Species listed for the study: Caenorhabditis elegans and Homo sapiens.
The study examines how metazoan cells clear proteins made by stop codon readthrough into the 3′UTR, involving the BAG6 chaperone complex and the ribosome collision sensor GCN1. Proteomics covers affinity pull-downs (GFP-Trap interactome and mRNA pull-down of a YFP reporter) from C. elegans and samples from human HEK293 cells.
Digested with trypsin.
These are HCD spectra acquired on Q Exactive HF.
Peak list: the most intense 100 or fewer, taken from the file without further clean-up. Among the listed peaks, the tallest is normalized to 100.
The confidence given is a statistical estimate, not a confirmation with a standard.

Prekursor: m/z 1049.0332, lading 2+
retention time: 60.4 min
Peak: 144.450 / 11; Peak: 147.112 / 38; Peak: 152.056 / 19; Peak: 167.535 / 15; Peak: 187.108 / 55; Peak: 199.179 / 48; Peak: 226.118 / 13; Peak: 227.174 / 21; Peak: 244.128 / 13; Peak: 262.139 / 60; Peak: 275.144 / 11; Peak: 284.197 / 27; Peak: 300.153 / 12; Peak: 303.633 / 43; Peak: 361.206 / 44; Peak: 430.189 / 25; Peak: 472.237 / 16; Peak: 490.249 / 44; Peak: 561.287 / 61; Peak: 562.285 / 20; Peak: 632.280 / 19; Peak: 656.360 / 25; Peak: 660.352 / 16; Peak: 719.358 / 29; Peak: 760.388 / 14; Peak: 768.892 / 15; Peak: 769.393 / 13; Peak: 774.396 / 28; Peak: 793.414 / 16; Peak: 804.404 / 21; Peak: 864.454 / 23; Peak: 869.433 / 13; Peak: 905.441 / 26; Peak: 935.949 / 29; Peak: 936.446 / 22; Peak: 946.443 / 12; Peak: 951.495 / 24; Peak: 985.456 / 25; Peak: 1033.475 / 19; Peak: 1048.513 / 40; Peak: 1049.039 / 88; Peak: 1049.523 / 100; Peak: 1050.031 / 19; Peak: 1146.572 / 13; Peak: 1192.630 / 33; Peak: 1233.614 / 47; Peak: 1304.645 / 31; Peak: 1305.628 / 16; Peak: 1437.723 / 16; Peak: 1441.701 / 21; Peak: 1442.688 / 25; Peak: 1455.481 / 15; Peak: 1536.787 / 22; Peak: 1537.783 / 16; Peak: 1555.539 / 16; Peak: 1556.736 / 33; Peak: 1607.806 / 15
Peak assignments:
* 147.112 = y1 +K
* 262.139 = y2 +D
* 361.206 = y3 +V
* 490.249 = y4 +E
* 561.287 = y5 +A
* 660.352 = y6 +V
* 774.396 = y7 +N
* 905.441 = y8 +M
* 1033.475 = y9 +Q
* 1146.572 = y10 +I
* 1233.614 = y11 +S
* 1304.645 = y12 +A
* 1441.701 = y13 +H
* 1556.736 = y14 +D
* 935.949 = y17(2+) +GAK(+58.01)
* 227.174 = b2 +II
* 284.197 = b3 +G
* 656.360 = b6 +AK(+58.01)D
* 793.414 = b7 +H
* 864.454 = b8 +A
* 951.495 = b9 +S
* 1192.630 = b11 +IQ
* 1437.723 = b13 +MN
* 719.358 = b13(2+)
* 1536.787 = b14 +V
* 768.892 = b14(2+)
* 1607.806 = b15 +A
* 804.404 = b15(2+)
* 244.128 = y2-H2O
* 472.237 = y4-H2O
* 760.388 = b14-NH3(2+)
* 199.179 = a2
* 1049.039 = prec(2+)
* 300.153 = internal-VAE
* 430.189 = internal-GAK(+58.01)D
* 769.393 = b14(2+)+i
* 936.446 = y17(2+)+i
* 1537.783 = b14+i
Leading candidate: IIGAK(+58.01)DHASIQMNVAEVDK [0.75] / anything else [0.25]
Measured neutral mass: 2096.052 Da